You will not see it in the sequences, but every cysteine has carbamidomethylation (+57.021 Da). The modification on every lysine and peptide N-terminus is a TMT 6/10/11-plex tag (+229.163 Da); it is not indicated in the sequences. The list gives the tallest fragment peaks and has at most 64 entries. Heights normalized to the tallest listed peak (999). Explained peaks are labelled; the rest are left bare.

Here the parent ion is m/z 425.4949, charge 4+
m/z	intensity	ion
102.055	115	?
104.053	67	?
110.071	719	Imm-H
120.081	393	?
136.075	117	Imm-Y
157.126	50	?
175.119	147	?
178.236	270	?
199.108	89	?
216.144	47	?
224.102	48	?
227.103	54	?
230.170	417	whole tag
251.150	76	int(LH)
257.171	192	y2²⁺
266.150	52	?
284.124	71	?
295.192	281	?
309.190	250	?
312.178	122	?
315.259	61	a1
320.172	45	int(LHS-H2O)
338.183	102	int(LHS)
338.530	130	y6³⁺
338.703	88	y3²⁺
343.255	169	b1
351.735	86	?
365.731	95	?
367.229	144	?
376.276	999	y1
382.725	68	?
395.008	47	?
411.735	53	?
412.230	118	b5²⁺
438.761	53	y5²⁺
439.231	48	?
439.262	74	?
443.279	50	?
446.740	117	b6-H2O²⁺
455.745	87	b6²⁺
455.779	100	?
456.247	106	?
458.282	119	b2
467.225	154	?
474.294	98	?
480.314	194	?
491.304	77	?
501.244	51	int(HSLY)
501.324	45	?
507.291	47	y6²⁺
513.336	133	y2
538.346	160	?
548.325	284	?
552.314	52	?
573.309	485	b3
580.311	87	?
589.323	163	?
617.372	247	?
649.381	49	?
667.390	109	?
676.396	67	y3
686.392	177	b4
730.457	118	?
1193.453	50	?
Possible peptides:
- LDDLHSLYHK, almost certain
Modified residues: only the fixed ones
Formula: C72[13C]8H125N17[15N]2O21
Theoretical neutral mass: 1697.9507 Da
Precursor mass error: -0.1 ppm
Explained intensity: 49%
Backbone bonds with an ion: 9 of 9
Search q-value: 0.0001
Protein match: PDZ domain-containing protein (GOPC, A0ABI7XD57)
Residues: 451-460
Organism: Felis catus
Measured neutral mass: 1697.950 Da

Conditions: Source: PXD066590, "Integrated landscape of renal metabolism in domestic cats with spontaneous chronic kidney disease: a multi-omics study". This one is from Felis catus. Recorded for this sample: material: kidney medulla. Protein digestion was performed with trypsin. Tandem mass spectra were obtained on Orbitrap Fusion Lumos.